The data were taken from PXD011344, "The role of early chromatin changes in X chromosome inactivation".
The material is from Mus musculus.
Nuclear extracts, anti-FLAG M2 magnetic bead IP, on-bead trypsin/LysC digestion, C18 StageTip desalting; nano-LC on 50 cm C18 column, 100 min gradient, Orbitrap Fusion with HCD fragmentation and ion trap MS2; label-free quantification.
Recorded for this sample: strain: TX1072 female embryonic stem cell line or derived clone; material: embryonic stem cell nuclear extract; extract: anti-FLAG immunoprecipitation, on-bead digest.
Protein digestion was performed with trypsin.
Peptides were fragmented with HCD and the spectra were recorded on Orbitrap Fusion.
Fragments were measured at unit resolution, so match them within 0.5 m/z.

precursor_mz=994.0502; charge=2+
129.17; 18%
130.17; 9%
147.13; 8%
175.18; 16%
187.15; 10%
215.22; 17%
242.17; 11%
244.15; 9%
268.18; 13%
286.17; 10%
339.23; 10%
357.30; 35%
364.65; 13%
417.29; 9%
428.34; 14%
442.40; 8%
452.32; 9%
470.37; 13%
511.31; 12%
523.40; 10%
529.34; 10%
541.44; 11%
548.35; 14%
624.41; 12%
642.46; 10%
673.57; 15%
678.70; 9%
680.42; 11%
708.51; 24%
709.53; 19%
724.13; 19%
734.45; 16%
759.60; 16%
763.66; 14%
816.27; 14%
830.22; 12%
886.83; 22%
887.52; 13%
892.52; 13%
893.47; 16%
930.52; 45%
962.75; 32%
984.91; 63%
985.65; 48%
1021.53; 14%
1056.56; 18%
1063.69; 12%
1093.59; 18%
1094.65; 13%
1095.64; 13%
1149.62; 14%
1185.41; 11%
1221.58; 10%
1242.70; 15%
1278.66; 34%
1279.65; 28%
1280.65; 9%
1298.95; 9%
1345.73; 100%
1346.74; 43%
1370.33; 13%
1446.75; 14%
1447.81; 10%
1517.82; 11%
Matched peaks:
m/z 175.18: y1 +R
m/z 417.29: y3 +IE
m/z 892.52: y8
m/z 1021.53: y9 +E
m/z 511.31: y9^2
m/z 1149.62: y10 +K
m/z 1345.73: y12 +PV
m/z 673.57: y12^2
m/z 1446.75: y13 +T
m/z 724.13: y13^2
m/z 1517.82: y14 +A
m/z 759.60: y14^2
m/z 816.27: y15^2 +L
m/z 215.22: b2 +LT
m/z 357.30: b4 +AA
m/z 470.37: b5 +L
m/z 541.44: b6 +A
m/z 642.46: b7 +T
m/z 548.35: b11^2
m/z 268.18: b3-18
m/z 339.23: b4-18
m/z 452.32: b5-18
m/z 523.40: b6-18
m/z 624.41: b7-18
m/z 187.15: a2
m/z 442.40: a5
m/z 286.17: b3 or y2-18
m/z 984.91: precursor-18^2
m/z 1346.74: y12 iso1
m/z 1447.81: y13 iso1
Interpretation: LTAALATPVKEVSMGTIER
Posterior probability: 99%
Error: +2.0 ppm
Bonds covered: 10 of 18
Taxon: Mus musculus